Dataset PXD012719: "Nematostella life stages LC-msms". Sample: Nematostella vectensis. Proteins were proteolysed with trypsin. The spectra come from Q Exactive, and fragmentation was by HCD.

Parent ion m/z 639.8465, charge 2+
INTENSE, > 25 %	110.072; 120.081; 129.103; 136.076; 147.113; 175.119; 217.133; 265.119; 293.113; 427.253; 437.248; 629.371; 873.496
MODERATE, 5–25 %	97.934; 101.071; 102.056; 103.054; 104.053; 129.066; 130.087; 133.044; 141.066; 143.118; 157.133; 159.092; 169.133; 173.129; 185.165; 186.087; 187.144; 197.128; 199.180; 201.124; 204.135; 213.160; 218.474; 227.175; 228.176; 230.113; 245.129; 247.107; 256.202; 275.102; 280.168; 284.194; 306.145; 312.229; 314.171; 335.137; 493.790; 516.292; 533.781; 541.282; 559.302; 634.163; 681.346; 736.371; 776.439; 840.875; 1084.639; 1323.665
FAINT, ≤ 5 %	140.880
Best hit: EYLPFLNNLR
Match confidence: high
Calculated monoisotopic mass: 1277.6768 Da
Precursor error: +1.3 ppm
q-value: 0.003
Protein match: Elongator complex protein 1 (NEMVEDRAFT_v1g189570, A7SGD5)
Protein positions: 901-910
Measured neutral mass: 1277.678 Da
Stretches of unproven order: E1-Y2, N7-L9
Peak annotations: 873.496 (y7), 120.081 (imm. F), 265.119 (a2), 293.113 (b2), 136.076 (imm. Y), 437.248 (y7++), 217.133 (int(PF-CO)), 629.371 (y5), 175.119 (y1), 776.439 (y6), 245.129 (int(PF)), 275.102 (b2-H2O), 102.056 (a1), 516.292 (y4), 493.790 (y8++)